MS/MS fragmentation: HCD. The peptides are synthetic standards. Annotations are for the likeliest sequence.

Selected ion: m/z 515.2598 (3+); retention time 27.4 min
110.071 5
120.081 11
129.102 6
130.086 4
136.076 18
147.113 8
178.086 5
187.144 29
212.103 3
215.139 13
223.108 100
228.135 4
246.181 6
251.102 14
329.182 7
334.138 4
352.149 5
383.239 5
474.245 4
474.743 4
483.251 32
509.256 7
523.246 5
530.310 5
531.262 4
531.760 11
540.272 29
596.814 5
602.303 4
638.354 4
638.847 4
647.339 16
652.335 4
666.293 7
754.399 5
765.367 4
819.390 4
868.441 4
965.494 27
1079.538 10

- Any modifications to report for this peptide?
  No.

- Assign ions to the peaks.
  110.071 is imm(H), 120.081 is imm(F), 129.102 is y1-H2O, 130.086 is y1-NH3, 136.076 is imm(Y), 147.113 is y1, 187.144 is TI-CO internal, 212.103 is NP internal, 215.139 is TI internal, 223.108 is a2, 228.135 is IN internal, 246.181 is y2, 251.102 is b2, 329.182 is TIN internal, 334.138 is b3-H2O, 352.149 is b3, 383.239 is y3, 474.245 is y8-H2O++, 474.743 is y8-NH3++, 483.251 is y8++, 509.256 is p-H2O+++, 530.310 is y4, 531.262 is y9-H2O++, 531.760 is y9-NH3++, 540.272 is y9++, 596.814 is y10++, 647.339 is y11++, 754.399 is y6, 868.441 is y7, 965.494 is y8, 1079.538 is y9

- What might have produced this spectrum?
  1. SYTINPNSHFHVK: 99%

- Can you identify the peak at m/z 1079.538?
  m/z 1079.538 is due to y9, that is, the last 9 residues (NPNSHFHVK), charge 1+.

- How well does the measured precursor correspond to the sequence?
  The calculated m/z comes out at 515.2599, for an error of -0.2 ppm.